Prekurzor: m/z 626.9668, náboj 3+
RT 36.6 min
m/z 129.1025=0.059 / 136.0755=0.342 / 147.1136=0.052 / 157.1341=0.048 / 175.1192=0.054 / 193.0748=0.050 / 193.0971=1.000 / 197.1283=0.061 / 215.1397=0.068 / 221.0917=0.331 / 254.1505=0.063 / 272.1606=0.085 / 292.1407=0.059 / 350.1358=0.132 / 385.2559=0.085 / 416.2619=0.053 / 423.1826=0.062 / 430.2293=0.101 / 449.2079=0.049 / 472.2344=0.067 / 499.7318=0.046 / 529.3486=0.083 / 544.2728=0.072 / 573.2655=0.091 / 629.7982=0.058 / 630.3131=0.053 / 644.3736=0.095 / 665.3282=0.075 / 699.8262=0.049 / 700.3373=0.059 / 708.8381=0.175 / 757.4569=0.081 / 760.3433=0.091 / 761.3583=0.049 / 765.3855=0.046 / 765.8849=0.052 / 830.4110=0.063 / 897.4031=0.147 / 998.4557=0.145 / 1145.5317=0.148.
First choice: GYEISAIFTHTDNPGEK
Probability correct: 0.99
Formula: C83H123N21O29 | Error: -0.5 ppm | Protein: Bifunctional polymyxin resistance protein ArnA (arnA, Q8XDZ3) | Neutral mass: 1877.879 Da | Specificity: one end was not made by the enzyme | Order taken from the database: G1-Y2, T11-D12, P14-E16
Marked peaks: y_1-18 at 129.1025, imm Y at 136.0755, y_1 at 147.1136, a_2 at 193.0971, b_2 at 221.0917, internal ISA-18 at 254.1505, internal ISA at 272.1606, b_3 at 350.1358, y_4 at 430.2293, y_8^2 at 449.2079, y_9^2 at 499.7318, y_5 at 544.2728, y_10^2 at 573.2655, y_11^2 at 629.7982, y_12^2 at 665.3282, y_13-18^2 at 699.8262, y_13-17^2 at 700.3373, y_13^2 at 708.8381, y_7 at 760.3433, y_14^2 at 765.3855, y_14^2+i at 765.8849, y_8 at 897.4031, y_9 at 998.4557, y_10 at 1145.5317

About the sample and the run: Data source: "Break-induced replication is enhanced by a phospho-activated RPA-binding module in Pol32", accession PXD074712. The study covers Escherichia coli and Saccharomyces cerevisiae. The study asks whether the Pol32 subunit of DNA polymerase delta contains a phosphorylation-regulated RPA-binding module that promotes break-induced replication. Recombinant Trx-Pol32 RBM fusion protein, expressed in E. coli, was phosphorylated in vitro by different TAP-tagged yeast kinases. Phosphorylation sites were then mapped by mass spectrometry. Sample conditions: material: recombinant Trx-Pol32 RBM (aa 248-264) fusion protein expressed in E. coli; treatment: in vitro kinase reaction with TAP-tagged Cdc5. Digestion enzyme: trypsin. How were the spectra acquired? On Orbitrap Exploris 480, using HCD.